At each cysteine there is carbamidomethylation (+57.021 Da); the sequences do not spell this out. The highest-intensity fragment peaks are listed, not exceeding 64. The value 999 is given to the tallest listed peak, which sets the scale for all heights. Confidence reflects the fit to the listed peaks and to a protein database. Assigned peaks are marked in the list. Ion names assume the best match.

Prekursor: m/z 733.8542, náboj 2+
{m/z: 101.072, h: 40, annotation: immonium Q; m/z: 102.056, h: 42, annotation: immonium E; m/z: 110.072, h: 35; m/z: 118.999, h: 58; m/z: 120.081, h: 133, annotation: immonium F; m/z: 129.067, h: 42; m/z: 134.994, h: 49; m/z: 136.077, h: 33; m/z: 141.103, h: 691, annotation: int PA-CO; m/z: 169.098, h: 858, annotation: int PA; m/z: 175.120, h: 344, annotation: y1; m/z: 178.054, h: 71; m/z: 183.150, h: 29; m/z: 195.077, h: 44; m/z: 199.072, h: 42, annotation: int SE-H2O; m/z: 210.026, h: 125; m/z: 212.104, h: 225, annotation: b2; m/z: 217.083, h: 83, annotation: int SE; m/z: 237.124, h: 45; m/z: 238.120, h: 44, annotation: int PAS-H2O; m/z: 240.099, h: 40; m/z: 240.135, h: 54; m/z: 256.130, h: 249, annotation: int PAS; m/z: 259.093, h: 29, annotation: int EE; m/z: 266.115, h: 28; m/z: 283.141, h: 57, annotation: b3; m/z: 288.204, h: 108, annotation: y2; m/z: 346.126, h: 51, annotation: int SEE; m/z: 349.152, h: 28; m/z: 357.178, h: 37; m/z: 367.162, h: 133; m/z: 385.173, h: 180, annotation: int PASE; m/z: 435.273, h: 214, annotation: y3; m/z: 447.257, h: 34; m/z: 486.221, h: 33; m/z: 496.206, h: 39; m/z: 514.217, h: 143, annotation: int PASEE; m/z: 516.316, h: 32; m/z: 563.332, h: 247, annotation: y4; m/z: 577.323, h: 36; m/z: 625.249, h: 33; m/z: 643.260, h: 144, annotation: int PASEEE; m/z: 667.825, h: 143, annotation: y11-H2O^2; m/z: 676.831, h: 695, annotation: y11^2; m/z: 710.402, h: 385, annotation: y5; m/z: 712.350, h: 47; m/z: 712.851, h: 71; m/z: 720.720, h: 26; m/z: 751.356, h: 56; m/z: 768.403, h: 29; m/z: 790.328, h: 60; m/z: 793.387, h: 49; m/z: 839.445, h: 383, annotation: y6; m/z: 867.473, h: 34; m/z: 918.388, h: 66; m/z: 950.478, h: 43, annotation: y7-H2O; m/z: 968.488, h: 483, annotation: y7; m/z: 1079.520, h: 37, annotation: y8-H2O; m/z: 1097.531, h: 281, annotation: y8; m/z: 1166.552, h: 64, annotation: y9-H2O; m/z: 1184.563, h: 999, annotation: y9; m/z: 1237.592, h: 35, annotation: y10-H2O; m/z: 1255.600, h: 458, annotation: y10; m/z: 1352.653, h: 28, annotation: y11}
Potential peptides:
#1 [Carbamyl]-APASEEEFQFLR (confidence 0.99)
Formula: C65H95N17O22
Calculated monoisotopic mass: 1465.6838 Da
Precursor mass error: +6.9 ppm

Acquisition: Material from Homo sapiens was analysed. Sample conditions: strain: U2OS; material: cells; method: Q Exactive HF; fraction: F1. Protease for the digest: trypsin. Precursor fragmentation: HCD.